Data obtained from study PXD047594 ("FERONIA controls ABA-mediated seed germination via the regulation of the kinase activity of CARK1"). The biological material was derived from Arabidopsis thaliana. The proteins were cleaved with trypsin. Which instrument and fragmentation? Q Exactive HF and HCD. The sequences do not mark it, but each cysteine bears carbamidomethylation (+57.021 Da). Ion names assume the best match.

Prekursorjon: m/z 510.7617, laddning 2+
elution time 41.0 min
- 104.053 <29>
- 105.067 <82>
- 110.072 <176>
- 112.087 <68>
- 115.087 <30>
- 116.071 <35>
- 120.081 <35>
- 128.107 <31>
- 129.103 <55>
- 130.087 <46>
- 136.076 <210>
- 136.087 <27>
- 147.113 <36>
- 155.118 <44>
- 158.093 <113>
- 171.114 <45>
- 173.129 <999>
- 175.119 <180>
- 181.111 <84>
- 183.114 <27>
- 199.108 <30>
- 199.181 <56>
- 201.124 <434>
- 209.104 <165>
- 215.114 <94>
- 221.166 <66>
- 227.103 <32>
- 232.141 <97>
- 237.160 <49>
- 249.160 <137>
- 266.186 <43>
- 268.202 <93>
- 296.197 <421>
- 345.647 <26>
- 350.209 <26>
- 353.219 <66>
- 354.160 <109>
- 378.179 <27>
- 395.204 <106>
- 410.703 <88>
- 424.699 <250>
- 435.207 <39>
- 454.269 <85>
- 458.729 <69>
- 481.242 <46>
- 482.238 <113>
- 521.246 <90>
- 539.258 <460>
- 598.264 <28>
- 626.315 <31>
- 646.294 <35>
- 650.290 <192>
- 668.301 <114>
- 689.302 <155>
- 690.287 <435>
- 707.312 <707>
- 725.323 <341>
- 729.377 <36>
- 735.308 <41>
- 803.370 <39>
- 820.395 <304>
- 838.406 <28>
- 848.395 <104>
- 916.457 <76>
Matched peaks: 112.087 = imm(R-NH3); 136.076 = imm(Y); 158.093 = y1-NH3; 171.114 = int. IG; 173.129 = a2; 175.119 = y1; 183.114 = b2-H2O; 201.124 = b2; 215.114 = y2-NH3; 232.141 = y2; 296.197 = b3-H2O; 345.647 = y7-NH3^2; 353.219 = b4-H2O; 354.160 = y7^2; 378.179 = y3-NH3; 395.204 = y3; 410.703 = y8^2; 458.729 = y9-NH3^2; 482.238 = y4; 521.246 = y5-H2O; 539.258 = y5; 626.315 = b7; 650.290 = y6; 689.302 = y7-H2O; 690.287 = y7-NH3; 707.312 = y7; 803.370 = y8-NH3; 820.395 = y8; 916.457 = y9-NH3
Match: SLIGE[Dehydrated]GSYGR
Confidence: leaning
Precursor neutral mass: 1019.509 Da